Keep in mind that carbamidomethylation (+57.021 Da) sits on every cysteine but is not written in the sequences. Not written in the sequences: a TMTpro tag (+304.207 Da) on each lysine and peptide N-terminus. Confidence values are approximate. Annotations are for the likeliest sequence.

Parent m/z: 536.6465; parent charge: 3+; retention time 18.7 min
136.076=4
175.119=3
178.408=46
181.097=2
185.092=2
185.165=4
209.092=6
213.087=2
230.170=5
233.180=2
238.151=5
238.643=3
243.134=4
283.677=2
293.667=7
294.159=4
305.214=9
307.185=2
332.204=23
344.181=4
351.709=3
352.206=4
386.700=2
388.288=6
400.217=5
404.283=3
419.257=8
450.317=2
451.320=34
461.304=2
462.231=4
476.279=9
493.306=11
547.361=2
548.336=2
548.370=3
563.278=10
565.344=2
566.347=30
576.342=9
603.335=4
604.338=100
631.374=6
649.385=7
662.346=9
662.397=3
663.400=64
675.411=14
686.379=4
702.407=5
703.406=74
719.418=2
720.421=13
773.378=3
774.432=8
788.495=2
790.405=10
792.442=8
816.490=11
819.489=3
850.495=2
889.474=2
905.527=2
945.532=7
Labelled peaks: 604.34 is b3; 703.41 is b4; 663.40 is y3; 451.32 is y1; 566.35 is y2; 332.20 is y3++; 675.41 is a4; 816.49 is b5; 305.21 is intact tag; 476.28 is b2; 576.34 is a3; 774.43 is y4-H2O; 792.44 is y4; 419.26 is b1; 945.53 is b6; 243.13 is int IE; 686.38 is b4-NH3; 185.09 is int PD-CO; 788.50 is a5; 548.34 is y2-H2O; 213.09 is int PD; 905.53 is y5; 283.68 is y2++
Suggested sequence: NGQVIEPDK
P(correct): 0.99
Chemical formula: C58[13C]14H120N14[15N]4O22
Calculated monoisotopic mass: 1606.9176 Da
Share of listed intensity explained: 65%
Cleavages seen: 8 of 8
Organism: Homo sapiens

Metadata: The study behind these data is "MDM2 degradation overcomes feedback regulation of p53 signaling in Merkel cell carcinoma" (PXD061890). organism=Homo sapiens. Protein cleavage by trypsin. The mass spectrometer used was Orbitrap Fusion Lumos, with HCD as the fragmentation method.